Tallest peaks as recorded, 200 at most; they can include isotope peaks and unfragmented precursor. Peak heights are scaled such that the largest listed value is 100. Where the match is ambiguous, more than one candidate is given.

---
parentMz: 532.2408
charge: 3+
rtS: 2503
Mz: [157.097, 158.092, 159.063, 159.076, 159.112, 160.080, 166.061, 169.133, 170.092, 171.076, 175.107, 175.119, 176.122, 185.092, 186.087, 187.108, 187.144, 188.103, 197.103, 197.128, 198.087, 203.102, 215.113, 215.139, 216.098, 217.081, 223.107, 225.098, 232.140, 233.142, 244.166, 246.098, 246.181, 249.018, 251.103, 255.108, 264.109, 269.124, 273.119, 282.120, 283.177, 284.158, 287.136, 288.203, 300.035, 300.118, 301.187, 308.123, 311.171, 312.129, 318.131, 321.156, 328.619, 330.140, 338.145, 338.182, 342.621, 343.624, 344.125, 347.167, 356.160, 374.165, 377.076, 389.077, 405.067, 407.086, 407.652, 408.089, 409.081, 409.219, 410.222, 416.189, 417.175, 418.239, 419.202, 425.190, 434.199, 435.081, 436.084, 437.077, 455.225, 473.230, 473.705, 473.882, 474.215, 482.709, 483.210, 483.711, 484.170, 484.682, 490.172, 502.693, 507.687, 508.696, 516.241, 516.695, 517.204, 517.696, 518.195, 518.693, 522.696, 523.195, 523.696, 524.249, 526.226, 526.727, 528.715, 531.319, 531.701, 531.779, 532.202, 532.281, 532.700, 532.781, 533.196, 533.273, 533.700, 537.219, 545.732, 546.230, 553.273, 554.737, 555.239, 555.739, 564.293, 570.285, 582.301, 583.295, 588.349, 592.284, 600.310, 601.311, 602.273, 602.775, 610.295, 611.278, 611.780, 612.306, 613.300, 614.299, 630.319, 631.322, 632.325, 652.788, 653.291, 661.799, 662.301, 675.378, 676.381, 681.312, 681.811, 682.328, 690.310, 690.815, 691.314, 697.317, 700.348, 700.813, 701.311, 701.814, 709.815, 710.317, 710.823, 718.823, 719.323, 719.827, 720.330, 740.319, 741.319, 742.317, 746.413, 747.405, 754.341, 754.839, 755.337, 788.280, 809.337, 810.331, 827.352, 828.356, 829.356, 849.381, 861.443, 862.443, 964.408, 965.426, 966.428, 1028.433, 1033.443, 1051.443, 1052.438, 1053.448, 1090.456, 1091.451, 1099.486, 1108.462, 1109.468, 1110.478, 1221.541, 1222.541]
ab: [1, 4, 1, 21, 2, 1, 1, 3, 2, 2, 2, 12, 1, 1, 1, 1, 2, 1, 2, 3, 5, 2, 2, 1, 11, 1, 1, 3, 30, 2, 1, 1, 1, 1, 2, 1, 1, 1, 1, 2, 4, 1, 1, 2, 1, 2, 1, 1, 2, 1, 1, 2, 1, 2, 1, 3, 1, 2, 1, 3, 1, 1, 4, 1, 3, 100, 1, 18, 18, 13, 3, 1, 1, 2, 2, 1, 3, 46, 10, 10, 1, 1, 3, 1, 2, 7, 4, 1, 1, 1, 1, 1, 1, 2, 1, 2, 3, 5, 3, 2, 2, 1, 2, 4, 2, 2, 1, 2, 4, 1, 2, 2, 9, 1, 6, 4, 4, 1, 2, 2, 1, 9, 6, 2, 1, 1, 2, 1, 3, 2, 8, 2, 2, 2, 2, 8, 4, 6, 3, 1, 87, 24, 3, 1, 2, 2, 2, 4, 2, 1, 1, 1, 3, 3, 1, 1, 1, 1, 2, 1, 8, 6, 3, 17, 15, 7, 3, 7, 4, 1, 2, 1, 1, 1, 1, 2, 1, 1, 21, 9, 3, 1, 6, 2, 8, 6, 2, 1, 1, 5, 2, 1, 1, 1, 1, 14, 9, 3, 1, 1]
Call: SAGGTLGSHSSEDAYR
Confidence: near certain
Modified residues: none
Calculated monoisotopic mass: 1593.7019 Da
Mass error: -0.8 ppm
Source protein: Lipoprotein, putative (SPO1320, Q5LTU2)
Location: 509-524
Taxon: Ruegeria pomeroyi
Identified fragments: 158.092 (y1-NH3), 159.076 (b2), 160.080 (b2 iso1), 175.119 (y1), 176.122 (y1 iso1), 186.087 (AGG internal), 188.103 (a3), 198.087 (b3-H2O), 216.098 (b3), 255.108 (b4-H2O), 264.109 (GSH-H2O internal), 273.119 (b4), 282.120 (GSH internal), 287.136 (AGGT internal), 312.129 (SHS internal), 321.156 (y2-NH3), 338.182 (y2), 356.160 (b5-H2O), 374.165 (b5), 409.219 (y3), 410.222 (y3 iso1), 473.705 (y8-H2O++), 482.709 (y8++), 483.210 (y8++ iso1), 483.711 (y8++ iso2), 524.249 (y4), 526.226 (y9++), 526.727 (y9++ iso1), 545.732 (y10-H2O++), 546.230 (y10-H2O++ iso1), 554.737 (y10++), 555.239 (y10++ iso1), 555.739 (y10++ iso2), 602.273 (y11-H2O++), 602.775 (y11-H2O++ iso1), 611.278 (y11++), 611.780 (y11++ iso1), 653.291 (y5), 661.799 (y12++), 662.301 (y12++ iso1), 681.312 (y13-H2O++), 681.811 (y13-H2O++ iso1), 690.310 (y13++), 690.815 (y13++ iso1), 691.314 (y13++ iso2), 709.815 (y14-H2O++), 710.317 (y14-H2O++ iso1), 710.823 (y14-H2O++ iso2), 718.823 (y14++), 719.323 (y14++ iso1), 719.827 (y14++ iso2), 720.330 (y14++ iso3), 740.319 (y6), 741.319 (y6 iso1), 742.317 (y6 iso2), 754.341 (y15++), 754.839 (y15++ iso1), 755.337 (y15++ iso2), 809.337 (y7-H2O), 810.331 (y7-NH3), 827.352 (y7), 828.356 (y7 iso1), 829.356 (y7 iso2), 964.408 (y8), 1051.443 (y9), 1052.438 (y9 iso1), 1053.448 (y9 iso2), 1090.456 (y10-H2O), 1091.451 (y10-H2O iso1), 1108.462 (y10), 1109.468 (y10 iso1), 1110.478 (y10 iso2), 1221.541 (y11), 1222.541 (y11 iso1)

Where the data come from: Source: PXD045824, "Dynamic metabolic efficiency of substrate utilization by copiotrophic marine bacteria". Species listed for the study: Alteromonas macleodii and Ruegeria pomeroyi DSS-3. Cleavage enzyme: trypsin. Acquired on Orbitrap Fusion.